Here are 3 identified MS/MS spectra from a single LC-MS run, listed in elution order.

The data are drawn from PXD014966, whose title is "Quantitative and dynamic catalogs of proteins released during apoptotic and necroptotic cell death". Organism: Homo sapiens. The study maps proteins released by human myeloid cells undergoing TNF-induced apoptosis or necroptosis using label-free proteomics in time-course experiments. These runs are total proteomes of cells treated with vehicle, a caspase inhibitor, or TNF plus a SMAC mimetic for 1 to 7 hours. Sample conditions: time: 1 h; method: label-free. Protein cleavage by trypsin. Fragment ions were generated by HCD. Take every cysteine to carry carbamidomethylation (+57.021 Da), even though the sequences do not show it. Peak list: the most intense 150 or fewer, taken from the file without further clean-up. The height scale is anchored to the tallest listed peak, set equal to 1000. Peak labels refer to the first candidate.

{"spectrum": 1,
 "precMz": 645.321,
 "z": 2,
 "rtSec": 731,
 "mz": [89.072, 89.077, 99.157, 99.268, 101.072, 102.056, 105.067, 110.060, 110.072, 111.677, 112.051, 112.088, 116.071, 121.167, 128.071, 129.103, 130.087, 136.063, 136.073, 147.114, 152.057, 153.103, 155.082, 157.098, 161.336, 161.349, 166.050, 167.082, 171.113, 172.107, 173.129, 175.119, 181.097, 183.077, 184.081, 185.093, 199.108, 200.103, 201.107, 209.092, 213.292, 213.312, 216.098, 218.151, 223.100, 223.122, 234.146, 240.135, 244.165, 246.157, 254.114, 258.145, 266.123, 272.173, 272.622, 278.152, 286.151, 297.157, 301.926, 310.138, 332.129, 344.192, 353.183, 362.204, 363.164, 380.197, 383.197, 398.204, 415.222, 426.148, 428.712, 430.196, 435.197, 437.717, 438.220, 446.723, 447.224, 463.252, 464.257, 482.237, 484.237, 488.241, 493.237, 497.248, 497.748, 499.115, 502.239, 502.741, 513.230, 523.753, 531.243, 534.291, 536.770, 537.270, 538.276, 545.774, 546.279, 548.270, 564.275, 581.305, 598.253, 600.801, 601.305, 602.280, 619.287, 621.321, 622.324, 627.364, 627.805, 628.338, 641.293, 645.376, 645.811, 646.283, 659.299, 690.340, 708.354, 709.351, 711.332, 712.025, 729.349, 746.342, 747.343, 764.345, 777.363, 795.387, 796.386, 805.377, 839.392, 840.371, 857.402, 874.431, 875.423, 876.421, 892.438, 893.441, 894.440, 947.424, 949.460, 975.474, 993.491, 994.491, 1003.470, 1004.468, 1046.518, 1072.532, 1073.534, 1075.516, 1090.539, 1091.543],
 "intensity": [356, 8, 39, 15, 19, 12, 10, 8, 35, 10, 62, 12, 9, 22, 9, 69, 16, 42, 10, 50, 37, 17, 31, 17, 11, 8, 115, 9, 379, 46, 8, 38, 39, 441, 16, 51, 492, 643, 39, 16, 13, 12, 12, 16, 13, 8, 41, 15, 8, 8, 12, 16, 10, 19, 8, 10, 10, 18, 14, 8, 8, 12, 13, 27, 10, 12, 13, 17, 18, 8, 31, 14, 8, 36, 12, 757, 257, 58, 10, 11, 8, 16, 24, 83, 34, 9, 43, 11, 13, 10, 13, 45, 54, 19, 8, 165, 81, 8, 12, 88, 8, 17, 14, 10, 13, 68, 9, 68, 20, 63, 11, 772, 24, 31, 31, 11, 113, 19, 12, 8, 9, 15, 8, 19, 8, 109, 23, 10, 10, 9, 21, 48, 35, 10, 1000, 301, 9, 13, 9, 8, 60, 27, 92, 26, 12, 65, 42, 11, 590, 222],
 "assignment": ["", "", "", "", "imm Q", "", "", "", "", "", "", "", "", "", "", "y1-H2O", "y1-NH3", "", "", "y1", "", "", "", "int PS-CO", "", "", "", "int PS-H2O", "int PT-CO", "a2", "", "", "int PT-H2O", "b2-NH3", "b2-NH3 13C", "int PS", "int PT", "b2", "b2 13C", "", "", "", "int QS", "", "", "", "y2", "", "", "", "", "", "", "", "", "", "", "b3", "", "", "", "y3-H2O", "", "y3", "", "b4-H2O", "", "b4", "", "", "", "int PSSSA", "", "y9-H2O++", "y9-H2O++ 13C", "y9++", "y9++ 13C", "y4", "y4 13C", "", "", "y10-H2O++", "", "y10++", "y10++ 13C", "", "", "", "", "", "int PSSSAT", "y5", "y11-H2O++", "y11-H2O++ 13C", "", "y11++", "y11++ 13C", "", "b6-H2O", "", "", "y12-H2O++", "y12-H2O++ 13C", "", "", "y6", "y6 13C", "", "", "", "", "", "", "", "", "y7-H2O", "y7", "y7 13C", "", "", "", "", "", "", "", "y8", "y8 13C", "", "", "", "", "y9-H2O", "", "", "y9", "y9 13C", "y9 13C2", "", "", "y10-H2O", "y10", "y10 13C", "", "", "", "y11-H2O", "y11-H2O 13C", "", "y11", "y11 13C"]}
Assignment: AQPTPSSSATQSK - confident
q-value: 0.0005; Organism: Homo sapiens; Observed mass: 1288.627 Da

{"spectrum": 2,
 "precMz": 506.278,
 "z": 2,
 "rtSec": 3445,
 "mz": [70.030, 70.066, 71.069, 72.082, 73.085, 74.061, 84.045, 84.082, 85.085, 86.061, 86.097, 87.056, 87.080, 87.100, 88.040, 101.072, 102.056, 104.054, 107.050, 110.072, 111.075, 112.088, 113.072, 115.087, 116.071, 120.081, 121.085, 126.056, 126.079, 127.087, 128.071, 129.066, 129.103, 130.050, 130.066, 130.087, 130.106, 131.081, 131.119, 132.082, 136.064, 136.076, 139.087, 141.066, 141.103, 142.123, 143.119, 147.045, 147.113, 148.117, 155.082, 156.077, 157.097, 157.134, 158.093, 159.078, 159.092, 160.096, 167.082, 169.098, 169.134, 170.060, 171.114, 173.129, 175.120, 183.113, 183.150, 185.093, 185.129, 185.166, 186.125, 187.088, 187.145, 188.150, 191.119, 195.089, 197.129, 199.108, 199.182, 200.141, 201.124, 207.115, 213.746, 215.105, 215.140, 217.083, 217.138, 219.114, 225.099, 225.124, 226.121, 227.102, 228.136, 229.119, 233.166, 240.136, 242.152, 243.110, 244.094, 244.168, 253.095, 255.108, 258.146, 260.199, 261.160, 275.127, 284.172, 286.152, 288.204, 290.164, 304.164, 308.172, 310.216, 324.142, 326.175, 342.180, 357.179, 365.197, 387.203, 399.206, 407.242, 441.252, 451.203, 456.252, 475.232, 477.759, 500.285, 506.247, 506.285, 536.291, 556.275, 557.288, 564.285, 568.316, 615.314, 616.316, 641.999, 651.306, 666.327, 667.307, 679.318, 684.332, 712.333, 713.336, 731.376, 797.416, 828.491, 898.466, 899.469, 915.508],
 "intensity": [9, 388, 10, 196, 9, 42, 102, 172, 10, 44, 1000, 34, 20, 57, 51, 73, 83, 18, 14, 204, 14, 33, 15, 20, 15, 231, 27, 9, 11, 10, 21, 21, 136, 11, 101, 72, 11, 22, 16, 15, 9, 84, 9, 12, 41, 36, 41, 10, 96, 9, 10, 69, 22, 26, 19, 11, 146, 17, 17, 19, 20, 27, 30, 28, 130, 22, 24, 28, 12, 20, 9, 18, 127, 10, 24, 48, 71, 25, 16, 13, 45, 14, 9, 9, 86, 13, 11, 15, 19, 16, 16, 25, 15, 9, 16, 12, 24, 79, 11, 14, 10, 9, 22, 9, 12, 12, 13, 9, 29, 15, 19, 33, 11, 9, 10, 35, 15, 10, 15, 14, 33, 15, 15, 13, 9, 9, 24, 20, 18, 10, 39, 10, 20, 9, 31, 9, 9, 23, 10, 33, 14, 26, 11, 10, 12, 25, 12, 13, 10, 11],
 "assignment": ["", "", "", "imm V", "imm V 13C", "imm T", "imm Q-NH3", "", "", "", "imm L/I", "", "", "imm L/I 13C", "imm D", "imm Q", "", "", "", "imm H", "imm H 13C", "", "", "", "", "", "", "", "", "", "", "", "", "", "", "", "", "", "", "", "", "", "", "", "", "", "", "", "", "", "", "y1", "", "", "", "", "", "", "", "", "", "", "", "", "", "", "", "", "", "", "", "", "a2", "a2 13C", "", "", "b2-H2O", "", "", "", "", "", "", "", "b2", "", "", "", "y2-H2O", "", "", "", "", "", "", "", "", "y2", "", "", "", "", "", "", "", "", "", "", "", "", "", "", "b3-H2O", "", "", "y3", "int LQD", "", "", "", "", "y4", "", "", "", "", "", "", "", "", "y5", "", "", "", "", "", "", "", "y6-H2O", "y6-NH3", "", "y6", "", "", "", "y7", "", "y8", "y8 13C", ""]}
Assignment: ITLQDVVSH - confident
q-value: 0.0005; Organism: Homo sapiens; Observed mass: 1010.541 Da

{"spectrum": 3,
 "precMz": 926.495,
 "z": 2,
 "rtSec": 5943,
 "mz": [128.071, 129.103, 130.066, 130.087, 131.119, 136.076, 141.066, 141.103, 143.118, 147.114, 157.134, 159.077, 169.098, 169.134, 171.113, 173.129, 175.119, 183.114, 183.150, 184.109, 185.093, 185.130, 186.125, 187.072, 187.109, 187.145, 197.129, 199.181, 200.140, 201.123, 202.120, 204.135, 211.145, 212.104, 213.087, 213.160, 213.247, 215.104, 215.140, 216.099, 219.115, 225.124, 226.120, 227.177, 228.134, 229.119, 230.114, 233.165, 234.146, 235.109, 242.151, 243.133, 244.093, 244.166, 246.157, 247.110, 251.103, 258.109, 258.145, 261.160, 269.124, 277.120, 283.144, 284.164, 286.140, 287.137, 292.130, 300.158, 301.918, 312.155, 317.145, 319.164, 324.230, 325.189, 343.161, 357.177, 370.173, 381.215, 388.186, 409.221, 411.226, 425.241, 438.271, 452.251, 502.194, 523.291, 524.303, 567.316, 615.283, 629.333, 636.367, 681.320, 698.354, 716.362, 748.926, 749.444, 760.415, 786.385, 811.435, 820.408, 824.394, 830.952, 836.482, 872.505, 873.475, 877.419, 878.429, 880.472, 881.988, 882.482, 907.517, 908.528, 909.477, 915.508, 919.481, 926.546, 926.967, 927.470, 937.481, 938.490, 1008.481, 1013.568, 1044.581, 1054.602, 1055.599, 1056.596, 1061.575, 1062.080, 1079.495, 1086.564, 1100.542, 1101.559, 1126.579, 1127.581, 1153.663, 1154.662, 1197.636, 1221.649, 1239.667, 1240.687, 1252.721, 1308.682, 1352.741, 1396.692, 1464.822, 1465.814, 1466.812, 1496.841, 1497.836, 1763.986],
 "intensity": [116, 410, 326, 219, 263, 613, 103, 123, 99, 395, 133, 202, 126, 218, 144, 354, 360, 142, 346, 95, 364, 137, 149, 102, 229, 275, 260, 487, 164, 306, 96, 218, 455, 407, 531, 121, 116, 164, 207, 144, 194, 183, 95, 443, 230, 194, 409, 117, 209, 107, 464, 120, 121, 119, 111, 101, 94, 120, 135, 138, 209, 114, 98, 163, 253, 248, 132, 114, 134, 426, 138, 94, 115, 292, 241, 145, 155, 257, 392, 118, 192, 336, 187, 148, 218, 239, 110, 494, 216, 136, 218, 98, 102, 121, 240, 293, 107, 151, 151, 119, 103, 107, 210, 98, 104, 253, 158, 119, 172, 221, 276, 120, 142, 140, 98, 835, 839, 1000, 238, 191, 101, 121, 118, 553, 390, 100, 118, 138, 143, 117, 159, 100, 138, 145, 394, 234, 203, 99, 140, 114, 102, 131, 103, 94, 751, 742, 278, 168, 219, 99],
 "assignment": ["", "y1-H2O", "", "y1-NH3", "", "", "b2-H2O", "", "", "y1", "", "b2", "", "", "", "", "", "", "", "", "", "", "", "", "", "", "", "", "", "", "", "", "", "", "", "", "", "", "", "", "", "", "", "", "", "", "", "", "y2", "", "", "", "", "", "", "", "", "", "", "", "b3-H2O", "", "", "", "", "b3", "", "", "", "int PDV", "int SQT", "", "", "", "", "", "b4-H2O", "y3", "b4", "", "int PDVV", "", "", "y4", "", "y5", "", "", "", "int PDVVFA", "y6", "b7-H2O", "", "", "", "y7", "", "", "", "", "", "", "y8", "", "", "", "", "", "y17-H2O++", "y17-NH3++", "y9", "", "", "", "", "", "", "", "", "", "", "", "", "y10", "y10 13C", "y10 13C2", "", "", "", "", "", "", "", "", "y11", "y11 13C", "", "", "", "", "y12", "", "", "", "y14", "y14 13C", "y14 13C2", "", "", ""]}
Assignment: ASQTPDVVFASILAAFSK - confident
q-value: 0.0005; Organism: Homo sapiens; Observed mass: 1850.975 Da